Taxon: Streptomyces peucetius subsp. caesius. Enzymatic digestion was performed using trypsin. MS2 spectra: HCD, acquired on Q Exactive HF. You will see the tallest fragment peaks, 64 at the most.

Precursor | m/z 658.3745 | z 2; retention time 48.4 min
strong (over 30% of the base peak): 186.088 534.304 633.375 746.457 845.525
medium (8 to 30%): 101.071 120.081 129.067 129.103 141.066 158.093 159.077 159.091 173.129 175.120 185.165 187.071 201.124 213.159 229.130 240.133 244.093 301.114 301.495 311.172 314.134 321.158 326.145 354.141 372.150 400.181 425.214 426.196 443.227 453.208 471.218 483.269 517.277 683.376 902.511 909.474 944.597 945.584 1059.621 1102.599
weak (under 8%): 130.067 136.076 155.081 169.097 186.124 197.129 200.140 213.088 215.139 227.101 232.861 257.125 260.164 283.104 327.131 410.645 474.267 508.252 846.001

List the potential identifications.
* AGGADVVLVPVYR [very high]

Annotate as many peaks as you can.
845.53	y7
746.46	y6
534.30	y4
633.38	y5
186.09	b3
354.14	b5-H2O
1059.62	y9
944.60	y8
175.12	y1
517.28	y4-NH3
301.11	int GGAD
372.15	b5
185.17	int VL-CO
471.22	b6
244.09	int GAD
129.07	b2
213.16	int VL
229.13	a4
159.08	int AD-CO
453.21	b6-H2O
683.38	b8
187.07	int AD
158.09	a3
321.16	y2-NH3
443.23	a6
101.07	a2
257.13	b4
197.13	int VP
136.08	imm. Y

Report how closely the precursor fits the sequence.
Calculated m/z: 658.3721; error: +3.7 ppm.